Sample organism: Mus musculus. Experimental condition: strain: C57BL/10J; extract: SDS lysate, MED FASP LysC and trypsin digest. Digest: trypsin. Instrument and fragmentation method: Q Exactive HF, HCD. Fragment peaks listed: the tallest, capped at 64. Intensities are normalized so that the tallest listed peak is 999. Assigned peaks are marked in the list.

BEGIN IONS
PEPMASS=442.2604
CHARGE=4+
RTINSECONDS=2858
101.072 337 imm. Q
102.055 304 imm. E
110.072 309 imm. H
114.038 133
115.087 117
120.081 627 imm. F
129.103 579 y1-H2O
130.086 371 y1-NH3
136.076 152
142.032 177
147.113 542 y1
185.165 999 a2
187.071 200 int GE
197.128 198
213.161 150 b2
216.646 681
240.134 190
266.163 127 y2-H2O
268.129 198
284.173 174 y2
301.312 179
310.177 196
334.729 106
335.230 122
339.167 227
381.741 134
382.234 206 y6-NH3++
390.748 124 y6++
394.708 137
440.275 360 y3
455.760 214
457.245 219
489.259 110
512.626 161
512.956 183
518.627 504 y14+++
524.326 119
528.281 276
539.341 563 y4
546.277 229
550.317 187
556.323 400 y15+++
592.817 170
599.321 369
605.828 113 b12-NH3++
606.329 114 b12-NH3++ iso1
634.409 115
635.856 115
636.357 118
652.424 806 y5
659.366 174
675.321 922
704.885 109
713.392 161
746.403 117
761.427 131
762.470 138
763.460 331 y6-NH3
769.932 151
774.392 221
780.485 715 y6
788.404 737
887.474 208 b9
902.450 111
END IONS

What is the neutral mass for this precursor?
1765.012 Da, calculated as (m/z − 1.00728) × 4.

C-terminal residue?
K, lysine.

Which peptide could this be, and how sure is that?
VIGRGAFGEVQLVRHK
Conf.: very high